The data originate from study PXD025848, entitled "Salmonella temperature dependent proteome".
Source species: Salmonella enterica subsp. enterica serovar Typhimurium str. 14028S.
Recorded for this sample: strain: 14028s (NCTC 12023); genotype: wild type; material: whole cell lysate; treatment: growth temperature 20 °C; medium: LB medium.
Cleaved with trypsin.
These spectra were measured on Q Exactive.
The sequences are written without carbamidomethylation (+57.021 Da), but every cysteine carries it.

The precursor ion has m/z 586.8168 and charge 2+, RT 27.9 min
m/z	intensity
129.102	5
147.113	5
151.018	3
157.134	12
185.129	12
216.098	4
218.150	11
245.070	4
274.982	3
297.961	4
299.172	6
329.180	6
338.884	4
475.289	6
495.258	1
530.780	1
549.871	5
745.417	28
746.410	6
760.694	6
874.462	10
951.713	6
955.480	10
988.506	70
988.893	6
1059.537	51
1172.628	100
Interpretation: LANEGNVKEAK 99%
Mods: none
Monoisotopic mass: 1171.6197 Da
Error: -0.6 ppm
Share of listed intensity explained: 86%
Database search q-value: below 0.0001
Ions assigned:
mz,ion
129.102,y1-H2O
147.113,y1
157.134,a2
185.129,b2
218.150,y2
299.172,b3
329.180,y3-H2O
475.289,y4
745.417,y7
874.462,y8
955.480,b9
988.506,y9
1059.537,y10
1172.628,parent